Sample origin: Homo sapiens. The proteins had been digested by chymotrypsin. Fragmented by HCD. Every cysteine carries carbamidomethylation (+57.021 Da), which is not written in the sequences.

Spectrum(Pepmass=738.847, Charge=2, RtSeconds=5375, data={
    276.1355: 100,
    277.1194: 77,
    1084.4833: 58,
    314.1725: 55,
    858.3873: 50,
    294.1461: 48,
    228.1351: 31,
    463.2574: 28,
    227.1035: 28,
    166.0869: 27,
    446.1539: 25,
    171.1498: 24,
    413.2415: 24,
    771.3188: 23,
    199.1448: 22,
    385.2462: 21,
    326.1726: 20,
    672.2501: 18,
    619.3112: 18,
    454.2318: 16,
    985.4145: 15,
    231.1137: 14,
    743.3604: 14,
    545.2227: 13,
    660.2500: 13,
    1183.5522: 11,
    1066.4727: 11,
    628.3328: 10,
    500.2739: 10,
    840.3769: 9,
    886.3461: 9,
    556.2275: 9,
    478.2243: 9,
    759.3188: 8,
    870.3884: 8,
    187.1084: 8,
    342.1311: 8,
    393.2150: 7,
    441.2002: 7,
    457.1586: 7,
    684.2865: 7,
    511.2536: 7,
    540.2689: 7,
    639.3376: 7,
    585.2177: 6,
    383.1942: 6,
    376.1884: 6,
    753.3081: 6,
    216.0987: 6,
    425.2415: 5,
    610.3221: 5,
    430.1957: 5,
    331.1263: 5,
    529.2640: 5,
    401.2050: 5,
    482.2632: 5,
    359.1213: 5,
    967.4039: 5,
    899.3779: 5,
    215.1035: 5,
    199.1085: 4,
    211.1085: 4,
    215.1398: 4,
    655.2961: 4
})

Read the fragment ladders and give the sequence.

Precursor at m/z 738.847 and 2+, hence neutral mass 1475.679 Da.

y-ion ladder, read starting at the C-terminus, from H2O plus a proton (19.018):
y1 166.0869: +147.0691 = F
y2 294.1461: +128.0592 = Q
y3 393.2150: +99.0689 = V
y5 619.3112: +226.0962 = a gap (could be E + P, in either order)
Gap from the last y ion to MH+: 857.38 = a gap, not read here

With a proton (1.007) as the starting point, the b ladder from the N-terminus reads:
b2 199.1448: +198.1375 = perhaps V + V
b3 314.1725: +115.0277 = D
b4 413.2415: +99.0690 = V
b5 500.2739: +87.0324 = S
b6 628.3328: +128.0589 = Q
b7 743.3604: +115.0276 = D
b8 858.3873: +115.0269 = D
b10 1084.4833: +226.0960 = a gap (could be E + P, in either order)
b11 1183.5522: +99.0689 = V
Step from the last b ion to MH+ less water: 275.12 = a gap (could be F + Q, or K + M(+15.99), in either order)

Combined: [gap 198.1375]DVSQDD[gap 226.0960]VQF. These steps give only the mass of each gap.

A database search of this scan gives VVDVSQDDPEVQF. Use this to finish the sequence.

The gap of 198.1375 is VV, calculated 198.137.
The gap of 226.0960 is PE, calculated 226.095.
Calculated mass 1475.678 Da; observed 1475.679 Da.

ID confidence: 99%
Explained peaks: 276.1355 is y2-H2O, 277.1194 is y2-NH3, 1084.4833 is b10, 314.1725 is b3, 858.3873 is b8, 294.1461 is y2, 228.1351 is internal VQ, 227.1035 is internal PE, 166.0869 is y1, 446.1539 is internal SQDD, 171.1498 is a2, 413.2415 is b4, 199.1448 is b2, 385.2462 is a4, 326.1726 is internal PEV, 619.3112 is y5, 454.2318 is internal PEVQ, 743.3604 is b7, 1183.5522 is b11, 1066.4727 is b10-H2O, 628.3328 is b6, 500.2739 is b5, 840.3769 is b8-H2O, 187.1084 is internal VS, 342.1311 is internal DPE, 393.2150 is y3, 441.2002 is internal DPEV, 457.1586 is internal DDPE, 376.1884 is y3-NH3, 216.0987 is internal SQ, 610.3221 is b6-H2O, 430.1957 is internal DVSQ, 331.1263 is internal SQD, 401.2050 is internal VDVS, 482.2632 is b5-H2O, 359.1213 is internal QDD, 215.1035 is internal VD, 199.1085 is internal PE-CO